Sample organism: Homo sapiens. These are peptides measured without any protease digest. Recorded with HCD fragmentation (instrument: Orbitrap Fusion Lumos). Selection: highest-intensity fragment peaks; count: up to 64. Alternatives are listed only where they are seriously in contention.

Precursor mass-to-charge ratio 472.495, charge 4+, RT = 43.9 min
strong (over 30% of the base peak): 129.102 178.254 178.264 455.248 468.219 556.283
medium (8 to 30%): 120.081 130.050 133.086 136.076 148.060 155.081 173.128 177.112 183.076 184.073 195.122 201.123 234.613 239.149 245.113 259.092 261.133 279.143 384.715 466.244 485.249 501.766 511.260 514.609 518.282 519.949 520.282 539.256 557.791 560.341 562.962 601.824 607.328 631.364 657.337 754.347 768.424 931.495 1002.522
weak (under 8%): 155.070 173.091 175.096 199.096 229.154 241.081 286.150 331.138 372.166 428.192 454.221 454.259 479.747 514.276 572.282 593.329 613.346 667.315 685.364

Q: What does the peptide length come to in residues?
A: Number of residues: 16.

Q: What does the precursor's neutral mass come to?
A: 1885.951 Da, found by subtracting 1.00728 from the m/z and multiplying the difference by 4.

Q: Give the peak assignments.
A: y1+ (148.060) | y4+ (518.282) | y5+ (631.364) | y6+ (768.424) | y6++ (384.715) | y7+ (931.495) | y7++ (466.244) | y8+ (1002.522) | y8++ (501.766) | y10++ (601.824) | y13+++ (519.949) | y14+++ (562.962) | y1-H2O+ (130.050) | y2-H2O+ (259.092) | y5-H2O+ (613.346) | y11-NH3++ (657.337) | b2-H2O+ (183.076) | b4-H2O+ (468.219) | b4-H2O++ (234.613) | b5-H2O+ (539.256) | b6-H2O+ (667.315) | b7-H2O+ (754.347) | a2+ (173.091) | internal AYH (372.166) | internal ERAQ (485.249) | immonium Y (136.076) | y13+++ isotope (520.282)

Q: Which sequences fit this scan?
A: {"EAERAQSIAYHLKIEE": 0.99}

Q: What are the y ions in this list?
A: y1, y4, y5, y6, y7, y8, y10, y13 and y14.

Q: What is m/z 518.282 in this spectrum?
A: The peak at m/z 518.282 is assigned to y4+, which represents the last 4 residues (KIEE), charge 1+.

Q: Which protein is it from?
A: SPARC-like protein 1 (SPARCL1, Q14515), residues 370 to 385.